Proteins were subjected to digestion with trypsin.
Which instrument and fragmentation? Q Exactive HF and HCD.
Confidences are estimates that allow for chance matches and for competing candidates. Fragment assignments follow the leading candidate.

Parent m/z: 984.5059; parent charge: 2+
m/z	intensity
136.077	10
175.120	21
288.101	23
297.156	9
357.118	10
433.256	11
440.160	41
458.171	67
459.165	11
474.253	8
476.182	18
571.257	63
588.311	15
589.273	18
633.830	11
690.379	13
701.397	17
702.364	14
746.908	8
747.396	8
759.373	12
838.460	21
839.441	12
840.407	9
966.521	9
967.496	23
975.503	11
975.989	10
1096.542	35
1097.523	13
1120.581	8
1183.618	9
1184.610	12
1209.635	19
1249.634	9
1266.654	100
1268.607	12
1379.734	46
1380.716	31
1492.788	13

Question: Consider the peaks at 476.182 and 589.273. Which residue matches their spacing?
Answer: The residue matching the gap of 113.091 is leucine or isoleucine (L/I), residue mass 113.084.

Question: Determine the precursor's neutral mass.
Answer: Subtract 1.00728 from the m/z and multiply the result by 2: 1966.997 Da.

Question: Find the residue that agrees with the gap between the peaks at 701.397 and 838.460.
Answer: Gap 137.063: histidine (H), residue mass 137.059.

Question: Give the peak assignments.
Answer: 175.120 y1 +R, 588.311 y5, 701.397 y6 +L, 838.460 y7 +H, 967.496 y8 +E, 1096.542 y9 +E, 1209.635 y10 +L, 1266.654 y11 +G, 633.830 y11^2+, 1379.734 y12 +L, 690.379 y12^2+, 1492.788 y13 +L, 746.908 y13^2+, 288.101 b2 +(+27.99)-VC(+57.02), 476.182 b4 +ST, 589.273 b5 +L, 759.373 b7 +LG, 1249.634 y11-NH3, 357.118 b3-H2O, 458.171 b4-H2O, 571.257 b5-H2O, 975.503 parent-H2O^2+, 975.989 parent-NH3^2+

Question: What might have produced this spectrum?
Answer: (+27.99)-VC(+57.02)STLLGLEEHLNALDR
ID confidence: fairly high, 90%
Also possible: none